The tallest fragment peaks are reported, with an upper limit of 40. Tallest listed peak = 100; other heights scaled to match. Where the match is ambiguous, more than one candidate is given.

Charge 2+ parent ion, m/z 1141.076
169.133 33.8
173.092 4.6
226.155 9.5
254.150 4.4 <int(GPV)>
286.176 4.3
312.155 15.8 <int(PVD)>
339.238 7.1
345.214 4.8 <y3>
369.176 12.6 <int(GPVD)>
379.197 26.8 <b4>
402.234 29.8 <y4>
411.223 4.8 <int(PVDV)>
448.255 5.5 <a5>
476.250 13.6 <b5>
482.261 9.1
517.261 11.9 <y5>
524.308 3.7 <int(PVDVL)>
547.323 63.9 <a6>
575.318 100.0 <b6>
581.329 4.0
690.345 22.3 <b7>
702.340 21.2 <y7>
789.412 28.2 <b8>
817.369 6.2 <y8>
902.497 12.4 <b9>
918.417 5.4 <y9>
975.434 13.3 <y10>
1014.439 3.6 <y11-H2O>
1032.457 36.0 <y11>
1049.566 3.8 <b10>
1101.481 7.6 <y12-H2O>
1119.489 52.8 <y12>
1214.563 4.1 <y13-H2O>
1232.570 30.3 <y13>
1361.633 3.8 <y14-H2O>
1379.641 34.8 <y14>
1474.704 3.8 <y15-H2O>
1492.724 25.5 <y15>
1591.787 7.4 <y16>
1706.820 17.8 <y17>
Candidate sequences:
1. [Gln->pyro-Glu]-QPLGPVDVLFLSGGTDGQDGPTK, near certain, 99%
Modifications: cyclisation to pyroglutamate on the N-terminus; Share of listed intensity explained: 90%; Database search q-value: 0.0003; Protein: Glycerate kinase (Glyctk, Q0VGK3); Location: 437-459; Taxon: Rattus norvegicus; Measured neutral mass: 2280.137 Da; Order not fixed by the main ion series: Q1-G4, G17-Q18, P21-K23

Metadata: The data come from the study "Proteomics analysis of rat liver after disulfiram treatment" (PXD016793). Species: Rattus norvegicus. Sample conditions: strain: Sprague-Dawley; material: liver; treatment: disulfiram; dose: 100 mg/kg body weight; medium: standard diet; time: 12 weeks. The protease used was trypsin. Peptides were fragmented with HCD and the spectra were recorded on Q Exactive.